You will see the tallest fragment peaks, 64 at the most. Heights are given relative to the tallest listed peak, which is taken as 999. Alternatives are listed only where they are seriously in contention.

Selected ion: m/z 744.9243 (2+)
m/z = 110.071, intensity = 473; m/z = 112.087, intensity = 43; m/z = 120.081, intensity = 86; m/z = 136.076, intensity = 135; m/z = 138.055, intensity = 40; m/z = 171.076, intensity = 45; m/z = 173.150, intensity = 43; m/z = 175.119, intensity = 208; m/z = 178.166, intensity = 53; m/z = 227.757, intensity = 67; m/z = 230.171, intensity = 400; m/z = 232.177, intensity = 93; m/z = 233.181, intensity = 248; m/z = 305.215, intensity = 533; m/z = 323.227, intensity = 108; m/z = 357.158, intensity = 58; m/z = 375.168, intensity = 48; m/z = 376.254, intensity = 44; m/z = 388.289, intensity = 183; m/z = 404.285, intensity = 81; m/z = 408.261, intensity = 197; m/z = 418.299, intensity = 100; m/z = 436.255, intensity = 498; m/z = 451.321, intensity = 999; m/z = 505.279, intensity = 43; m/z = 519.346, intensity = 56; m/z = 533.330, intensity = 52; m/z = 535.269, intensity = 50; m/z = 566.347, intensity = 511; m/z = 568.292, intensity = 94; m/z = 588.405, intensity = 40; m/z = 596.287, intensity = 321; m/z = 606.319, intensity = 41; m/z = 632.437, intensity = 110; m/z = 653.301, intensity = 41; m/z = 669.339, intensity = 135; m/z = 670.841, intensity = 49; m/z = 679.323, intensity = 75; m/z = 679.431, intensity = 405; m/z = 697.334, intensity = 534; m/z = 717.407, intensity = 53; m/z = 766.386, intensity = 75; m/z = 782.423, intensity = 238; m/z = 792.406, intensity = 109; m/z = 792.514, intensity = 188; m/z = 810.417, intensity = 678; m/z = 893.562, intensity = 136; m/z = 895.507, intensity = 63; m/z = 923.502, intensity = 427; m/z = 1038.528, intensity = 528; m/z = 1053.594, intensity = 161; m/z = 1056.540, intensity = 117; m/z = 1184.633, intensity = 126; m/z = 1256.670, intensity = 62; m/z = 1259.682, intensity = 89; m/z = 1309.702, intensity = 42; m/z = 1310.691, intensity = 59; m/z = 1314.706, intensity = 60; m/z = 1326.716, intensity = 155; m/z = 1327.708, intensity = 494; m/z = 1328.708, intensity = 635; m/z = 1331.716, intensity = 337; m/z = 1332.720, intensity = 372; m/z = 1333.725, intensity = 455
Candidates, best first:
  [+304.2071]-MC[+57.0215]TLIDK[+304.2071] [0.99]
Modified residues: a TMTpro tag on the N-terminus, carbamidomethylation on C2 and a TMTpro tag on K7
Chemical formula: C52[13C]14H115N11[15N]4O18S2
Calculated mass: 1487.8337 Da
Mass error: +0.2 ppm
Bonds covered: 6 of 6
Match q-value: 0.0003
From protein: Coatomer subunit alpha (COPA, P53621)
Residues: 40-46
Observed mass: 1487.834 Da
Residues whose order the peaks leave open: none
Explained peaks:
m/z = 110.071, intensity = 473, annotation = none; m/z = 112.087, intensity = 43, annotation = none; m/z = 120.081, intensity = 86, annotation = none; m/z = 136.076, intensity = 135, annotation = none; m/z = 138.055, intensity = 40, annotation = none; m/z = 171.076, intensity = 45, annotation = none; m/z = 173.150, intensity = 43, annotation = none; m/z = 175.119, intensity = 208, annotation = none; m/z = 178.166, intensity = 53, annotation = none; m/z = 227.757, intensity = 67, annotation = none; m/z = 230.171, intensity = 400, annotation = none; m/z = 232.177, intensity = 93, annotation = none; m/z = 233.181, intensity = 248, annotation = none; m/z = 305.215, intensity = 533, annotation = tag ion; m/z = 323.227, intensity = 108, annotation = none; m/z = 357.158, intensity = 58, annotation = internal-C[+57.0215]TL-H2O; m/z = 375.168, intensity = 48, annotation = internal-C[+57.0215]TL; m/z = 376.254, intensity = 44, annotation = none; m/z = 388.289, intensity = 183, annotation = none; m/z = 404.285, intensity = 81, annotation = none; m/z = 408.261, intensity = 197, annotation = a1; m/z = 418.299, intensity = 100, annotation = none; m/z = 436.255, intensity = 498, annotation = b1; m/z = 451.321, intensity = 999, annotation = y1; m/z = 505.279, intensity = 43, annotation = none; m/z = 519.346, intensity = 56, annotation = none; m/z = 533.330, intensity = 52, annotation = none; m/z = 535.269, intensity = 50, annotation = none; m/z = 566.347, intensity = 511, annotation = y2; m/z = 568.292, intensity = 94, annotation = a2; m/z = 588.405, intensity = 40, annotation = none; m/z = 596.287, intensity = 321, annotation = b2; m/z = 606.319, intensity = 41, annotation = none; m/z = 632.437, intensity = 110, annotation = none; m/z = 653.301, intensity = 41, annotation = none; m/z = 669.339, intensity = 135, annotation = a3; m/z = 670.841, intensity = 49, annotation = none; m/z = 679.323, intensity = 75, annotation = b3-H2O; m/z = 679.431, intensity = 405, annotation = y3; m/z = 697.334, intensity = 534, annotation = b3; m/z = 717.407, intensity = 53, annotation = none; m/z = 766.386, intensity = 75, annotation = none; m/z = 782.423, intensity = 238, annotation = a4; m/z = 792.406, intensity = 109, annotation = b4-H2O; m/z = 792.514, intensity = 188, annotation = y4; m/z = 810.417, intensity = 678, annotation = b4; m/z = 893.562, intensity = 136, annotation = y5; m/z = 895.507, intensity = 63, annotation = a5; m/z = 923.502, intensity = 427, annotation = b5; m/z = 1038.528, intensity = 528, annotation = b6; m/z = 1053.594, intensity = 161, annotation = y6; m/z = 1056.540, intensity = 117, annotation = none; m/z = 1184.633, intensity = 126, annotation = none; m/z = 1256.670, intensity = 62, annotation = none; m/z = 1259.682, intensity = 89, annotation = none; m/z = 1309.702, intensity = 42, annotation = none; m/z = 1310.691, intensity = 59, annotation = none; m/z = 1314.706, intensity = 60, annotation = none; m/z = 1326.716, intensity = 155, annotation = none; m/z = 1327.708, intensity = 494, annotation = none; m/z = 1328.708, intensity = 635, annotation = none; m/z = 1331.716, intensity = 337, annotation = none; m/z = 1332.720, intensity = 372, annotation = none; m/z = 1333.725, intensity = 455, annotation = none

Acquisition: The sample was taken from Homo sapiens. Experimental condition: material: cells. Enzyme: trypsin. Fragmented using HCD.